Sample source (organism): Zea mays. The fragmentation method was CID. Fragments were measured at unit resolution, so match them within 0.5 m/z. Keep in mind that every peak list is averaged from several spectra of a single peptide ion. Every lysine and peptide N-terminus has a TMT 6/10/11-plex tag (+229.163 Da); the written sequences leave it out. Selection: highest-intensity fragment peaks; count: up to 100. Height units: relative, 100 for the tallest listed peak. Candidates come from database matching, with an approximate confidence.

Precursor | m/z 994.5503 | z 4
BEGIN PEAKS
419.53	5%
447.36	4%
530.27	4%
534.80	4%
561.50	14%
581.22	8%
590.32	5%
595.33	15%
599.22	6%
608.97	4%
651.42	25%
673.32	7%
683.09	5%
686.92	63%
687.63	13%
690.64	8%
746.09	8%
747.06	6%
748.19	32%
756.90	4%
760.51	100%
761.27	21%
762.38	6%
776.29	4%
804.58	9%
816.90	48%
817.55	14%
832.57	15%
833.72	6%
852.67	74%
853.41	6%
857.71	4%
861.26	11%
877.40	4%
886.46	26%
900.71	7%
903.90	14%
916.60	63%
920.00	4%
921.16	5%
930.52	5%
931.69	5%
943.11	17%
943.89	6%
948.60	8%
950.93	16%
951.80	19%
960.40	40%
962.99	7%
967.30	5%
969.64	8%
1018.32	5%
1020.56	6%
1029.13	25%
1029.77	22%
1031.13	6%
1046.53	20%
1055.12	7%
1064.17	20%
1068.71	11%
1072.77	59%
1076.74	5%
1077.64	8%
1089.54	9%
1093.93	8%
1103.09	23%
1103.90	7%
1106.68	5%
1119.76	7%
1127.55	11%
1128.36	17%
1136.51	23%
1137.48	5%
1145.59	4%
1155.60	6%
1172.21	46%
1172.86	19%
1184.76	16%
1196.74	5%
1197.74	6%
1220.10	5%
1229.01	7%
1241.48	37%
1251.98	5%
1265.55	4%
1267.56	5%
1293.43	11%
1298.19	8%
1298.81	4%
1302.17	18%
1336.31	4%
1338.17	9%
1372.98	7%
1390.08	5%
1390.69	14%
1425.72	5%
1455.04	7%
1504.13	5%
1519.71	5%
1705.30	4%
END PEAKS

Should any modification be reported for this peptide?
Nope.

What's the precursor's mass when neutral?
3974.172 Da [(m/z − 1.00728) × 4].

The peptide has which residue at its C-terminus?
Lysine (K).

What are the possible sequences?
KLTEEEIAFIAQSATNYINLAQVHAAENAK
Estimated confidence: 0.99

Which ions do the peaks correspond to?
ion	m/z
y2	447.36
y3	561.50
b6^2+	595.33
b7^2+	651.42
y4-NH3	673.32
b8^2+	686.92
y12^2+	748.19
b9^2+	760.51
y13^2+	804.58
b10^2+	816.90
y6	832.57
y6 iso1	833.72
b11^2+	852.67
b12^2+	916.60
b4	930.52
y15^2+	943.11
b13^2+	960.40
y7	969.64
y17^2+	1029.13
b15^2+	1046.53
y8	1068.71
y18^2+	1072.77
b16^2+	1103.09
y19-H2O^2+	1127.55
y19^2+	1136.51
y20^2+	1172.21
b17^2+	1184.76
y9	1196.74
b18^2+	1241.48
y10	1267.56
y22-H2O^2+	1293.43
b19^2+	1298.19
y22^2+	1302.17
y23^2+	1338.17
b8	1372.98
b21^2+	1390.69
b23^2+	1504.13